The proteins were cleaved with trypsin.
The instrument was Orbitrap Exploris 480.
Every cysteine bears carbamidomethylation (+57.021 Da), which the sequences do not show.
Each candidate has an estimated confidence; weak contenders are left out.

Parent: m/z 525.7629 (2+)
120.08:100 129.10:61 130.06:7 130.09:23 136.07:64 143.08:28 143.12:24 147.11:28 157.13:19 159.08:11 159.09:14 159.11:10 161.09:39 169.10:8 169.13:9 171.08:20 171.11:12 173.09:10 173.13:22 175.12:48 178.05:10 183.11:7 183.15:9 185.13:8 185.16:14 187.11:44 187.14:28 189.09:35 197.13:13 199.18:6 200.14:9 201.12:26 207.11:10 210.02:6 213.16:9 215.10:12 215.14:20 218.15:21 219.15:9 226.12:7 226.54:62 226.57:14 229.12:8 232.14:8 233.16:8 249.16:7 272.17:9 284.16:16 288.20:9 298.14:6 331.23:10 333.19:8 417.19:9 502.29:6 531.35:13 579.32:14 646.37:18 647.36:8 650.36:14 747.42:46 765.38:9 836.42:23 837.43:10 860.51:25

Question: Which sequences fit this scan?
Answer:
* DVADAFVTGR (prob. 0.99)

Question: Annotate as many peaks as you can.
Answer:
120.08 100 immonium F
129.10 61 ?
130.06 7 ?
130.09 23 ?
136.07 64 ?
143.08 28 ?
143.12 24 ?
147.11 28 ?
157.13 19 ?
159.08 11 ?
159.09 14 ?
159.11 10 ?
161.09 39 ?
169.10 8 ?
169.13 9 ?
171.08 20 ?
171.11 12 ?
173.09 10 ?
173.13 22 ?
175.12 48 y1
178.05 10 ?
183.11 7 ?
183.15 9 ?
185.13 8 ?
185.16 14 ?
187.11 44 a2
187.14 28 ?
189.09 35 ?
197.13 13 ?
199.18 6 ?
200.14 9 ?
201.12 26 ?
207.11 10 ?
210.02 6 ?
213.16 9 ?
215.10 12 b2
215.14 20 ?
218.15 21 ?
219.15 9 ?
226.12 7 ?
226.54 62 ?
226.57 14 ?
229.12 8 ?
232.14 8 y2
233.16 8 ?
249.16 7 ?
272.17 9 ?
284.16 16 ?
288.20 9 ?
298.14 6 ?
331.23 10 ?
333.19 8 y3
417.19 9 ?
502.29 6 ?
531.35 13 ?
579.32 14 y5
646.37 18 ?
647.36 8 ?
650.36 14 y6
747.42 46 ?
765.38 9 y7
836.42 23 y8
837.43 10 ?
860.51 25 ?

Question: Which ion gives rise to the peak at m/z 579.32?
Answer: The ion y5 accounts for m/z 579.32: the last 5 residues (FVTGR), charge 1+.

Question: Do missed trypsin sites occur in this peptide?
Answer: No site was missed.